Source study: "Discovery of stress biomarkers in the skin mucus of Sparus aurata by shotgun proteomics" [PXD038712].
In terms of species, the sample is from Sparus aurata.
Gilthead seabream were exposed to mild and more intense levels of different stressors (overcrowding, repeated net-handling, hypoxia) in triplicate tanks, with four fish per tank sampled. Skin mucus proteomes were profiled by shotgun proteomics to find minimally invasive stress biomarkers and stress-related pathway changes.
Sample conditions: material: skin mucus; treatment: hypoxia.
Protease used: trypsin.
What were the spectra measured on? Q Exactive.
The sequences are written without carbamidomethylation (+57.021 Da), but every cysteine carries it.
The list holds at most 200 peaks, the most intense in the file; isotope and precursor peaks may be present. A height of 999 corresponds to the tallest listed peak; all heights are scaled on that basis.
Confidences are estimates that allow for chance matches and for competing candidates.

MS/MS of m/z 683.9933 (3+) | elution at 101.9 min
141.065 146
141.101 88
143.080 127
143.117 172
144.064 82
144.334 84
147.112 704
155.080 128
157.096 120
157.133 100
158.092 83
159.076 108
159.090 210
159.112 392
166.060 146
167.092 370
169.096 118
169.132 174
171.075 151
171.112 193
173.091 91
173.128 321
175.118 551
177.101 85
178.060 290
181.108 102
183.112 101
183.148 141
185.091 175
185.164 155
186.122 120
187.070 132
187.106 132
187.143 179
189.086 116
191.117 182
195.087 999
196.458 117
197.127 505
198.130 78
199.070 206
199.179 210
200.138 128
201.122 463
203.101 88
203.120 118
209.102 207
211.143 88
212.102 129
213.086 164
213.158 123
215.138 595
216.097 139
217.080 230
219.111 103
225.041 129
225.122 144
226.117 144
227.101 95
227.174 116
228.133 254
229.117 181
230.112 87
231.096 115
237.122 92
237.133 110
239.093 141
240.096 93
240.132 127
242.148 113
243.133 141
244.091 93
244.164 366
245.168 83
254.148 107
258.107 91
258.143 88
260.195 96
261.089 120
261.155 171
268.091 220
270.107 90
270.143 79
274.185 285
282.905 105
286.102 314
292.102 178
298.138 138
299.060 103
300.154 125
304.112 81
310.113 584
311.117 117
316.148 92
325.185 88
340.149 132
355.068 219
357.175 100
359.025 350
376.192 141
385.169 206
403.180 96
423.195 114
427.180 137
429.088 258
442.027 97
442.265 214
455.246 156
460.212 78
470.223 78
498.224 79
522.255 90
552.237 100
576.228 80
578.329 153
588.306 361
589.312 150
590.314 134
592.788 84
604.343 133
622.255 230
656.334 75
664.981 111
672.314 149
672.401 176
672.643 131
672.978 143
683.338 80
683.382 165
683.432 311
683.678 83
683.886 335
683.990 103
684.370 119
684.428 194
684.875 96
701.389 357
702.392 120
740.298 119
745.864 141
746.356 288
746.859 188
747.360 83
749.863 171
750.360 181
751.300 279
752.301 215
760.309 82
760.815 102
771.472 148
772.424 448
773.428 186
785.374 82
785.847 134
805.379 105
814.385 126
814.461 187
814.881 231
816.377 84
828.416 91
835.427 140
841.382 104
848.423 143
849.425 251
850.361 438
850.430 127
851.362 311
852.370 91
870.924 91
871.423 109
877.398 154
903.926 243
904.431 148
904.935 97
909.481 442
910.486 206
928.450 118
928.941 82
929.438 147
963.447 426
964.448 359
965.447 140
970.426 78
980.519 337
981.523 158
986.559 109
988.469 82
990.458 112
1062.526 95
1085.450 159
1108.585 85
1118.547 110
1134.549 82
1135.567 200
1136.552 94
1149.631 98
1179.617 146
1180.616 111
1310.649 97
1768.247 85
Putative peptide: GHDIEGMMAQAHAIGQEVR 99%
PTMs: none; Formula: C84H136N28O28S2; Calculated mass: 2048.9520 Da; Mass error: +2.9 ppm; Bonds covered: 15 of 18; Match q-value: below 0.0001; Observed mass: 2048.958 Da
Interpreted peaks: 195.087 -> b2, 310.113 -> b3, 175.118 -> y1, 772.424 -> y7, 909.481 -> y8, 167.092 -> a2, 588.306 -> y5, 701.389 -> y6, 980.519 -> y9, 274.185 -> y2, 814.881 -> y15²⁺ 13C, 910.486 -> y8 13C, 773.428 -> y7 13C, 750.360 -> y14²⁺ 13C, 292.102 -> b3-H2O, 749.863 -> y14²⁺, 981.523 -> y9 13C, 455.246 -> y8²⁺, 589.312 -> y5 13C, 1179.617 -> y11, 212.102 -> b4²⁺, 814.385 -> y15²⁺, 300.154 -> internal IEG, 702.392 -> y6 13C, 740.298 -> b7, 311.117 -> b3 13C, 423.195 -> b4, 242.148 -> internal AIG, 1180.616 -> y11 13C, 664.981 -> y18³⁺, 871.423 -> y16²⁺ 13C, 805.379 -> y15-H2O²⁺, 683.990 -> precursor³⁺, 357.175 -> internal QEV, 552.237 -> b5, 1310.649 -> y12, 870.924 -> y16²⁺, 1108.585 -> y10, 158.092 -> y1-NH3